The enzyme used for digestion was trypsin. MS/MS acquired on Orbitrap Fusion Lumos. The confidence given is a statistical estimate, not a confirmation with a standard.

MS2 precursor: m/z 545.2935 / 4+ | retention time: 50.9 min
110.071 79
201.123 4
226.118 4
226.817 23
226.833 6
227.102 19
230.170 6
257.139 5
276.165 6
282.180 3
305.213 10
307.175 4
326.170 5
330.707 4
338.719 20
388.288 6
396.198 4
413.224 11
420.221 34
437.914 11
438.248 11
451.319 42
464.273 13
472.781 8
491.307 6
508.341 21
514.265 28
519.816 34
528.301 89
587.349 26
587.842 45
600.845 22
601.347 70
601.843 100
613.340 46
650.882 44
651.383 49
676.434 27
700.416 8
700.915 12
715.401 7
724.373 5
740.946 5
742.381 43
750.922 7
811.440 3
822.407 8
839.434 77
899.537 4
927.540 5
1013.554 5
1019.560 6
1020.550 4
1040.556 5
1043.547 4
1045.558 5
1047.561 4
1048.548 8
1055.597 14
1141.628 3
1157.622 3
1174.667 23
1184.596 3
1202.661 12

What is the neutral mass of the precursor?
Neutral mass: 2177.145 Da; formula: (m/z − 1.00728) × 4.

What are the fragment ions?
276.165 y2, 413.224 y3, 514.265 y4, 613.340 y5, 307.175 y5++, 742.381 y6, 839.434 y7, 420.221 y7++, 326.170 y8+++, 927.540 b5, 464.273 b5++, 1055.597 b6, 528.301 b6++, 1202.661 b7, 601.843 b7++, 396.198 y3-NH3, 724.373 y6-H2O, 822.407 y7-NH3, 811.440 b4-NH3, 899.537 a5, 1174.667 a7, 201.123 int. VT, 227.102 int. PE, 110.071 Imm-H, 305.213 tag ion

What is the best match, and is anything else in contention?
[TMTpro]-RFYGVQFHPEVTHTR
Assignment confidence: very strong, 99%

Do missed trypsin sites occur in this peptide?
n = 1; after R1.

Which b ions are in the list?
b5, b6 and b7.